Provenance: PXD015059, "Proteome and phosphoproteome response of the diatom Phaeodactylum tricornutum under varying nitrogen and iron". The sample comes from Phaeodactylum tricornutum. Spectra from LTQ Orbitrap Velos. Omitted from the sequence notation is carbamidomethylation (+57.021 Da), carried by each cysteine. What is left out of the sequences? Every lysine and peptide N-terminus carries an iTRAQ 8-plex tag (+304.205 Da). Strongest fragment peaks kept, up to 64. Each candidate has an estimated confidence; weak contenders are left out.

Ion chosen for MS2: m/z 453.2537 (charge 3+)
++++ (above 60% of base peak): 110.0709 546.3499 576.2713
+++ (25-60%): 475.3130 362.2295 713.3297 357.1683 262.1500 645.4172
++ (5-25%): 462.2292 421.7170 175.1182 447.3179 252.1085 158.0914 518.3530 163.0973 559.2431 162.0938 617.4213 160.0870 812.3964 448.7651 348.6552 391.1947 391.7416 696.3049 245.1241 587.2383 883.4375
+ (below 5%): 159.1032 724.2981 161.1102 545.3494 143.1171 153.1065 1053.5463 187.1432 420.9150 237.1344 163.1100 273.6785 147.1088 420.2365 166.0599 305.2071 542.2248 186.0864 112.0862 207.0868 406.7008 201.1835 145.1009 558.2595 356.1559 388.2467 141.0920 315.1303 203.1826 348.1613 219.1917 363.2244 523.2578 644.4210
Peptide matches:
  GIAVHNAESR (confidence 99%)
PTMs: only the fixed ones
Molecular formula: C50[13C]7H96N19[15N]O18
Calculated mass: 1356.7417 Da
Explained intensity: 84%
Observed mass: 1356.739 Da
Residues the ladder does not order: none
Assigned peaks: y1 = 175.1182, y2 = 262.1500, y3 = 391.1947, y4 = 462.2292, y5 = 576.2713, y6 = 713.3297, y6^2 = 357.1683, y7 = 812.3964, y7^2 = 406.7008, y8 = 883.4375, b1 = 362.2295, b2 = 475.3130, b3 = 546.3499, b4 = 645.4172, b5^2 = 391.7416, b6^2 = 448.7651, y1-NH3 = 158.0914, y2-NH3 = 245.1241, y5-H2O = 558.2595, y5-NH3 = 559.2431, y6-NH3 = 696.3049, y6-H2O^2 = 348.1613, y6-NH3^2 = 348.6552, a2 = 447.3179, a3 = 518.3530, a4 = 617.4213, int(NA) = 186.0864, int(VH) = 237.1344, int(HN) = 252.1085, int(NAE) = 315.1303, imm. H = 110.0709, imm. R-NH3 = 112.0862, intact tag = 305.2071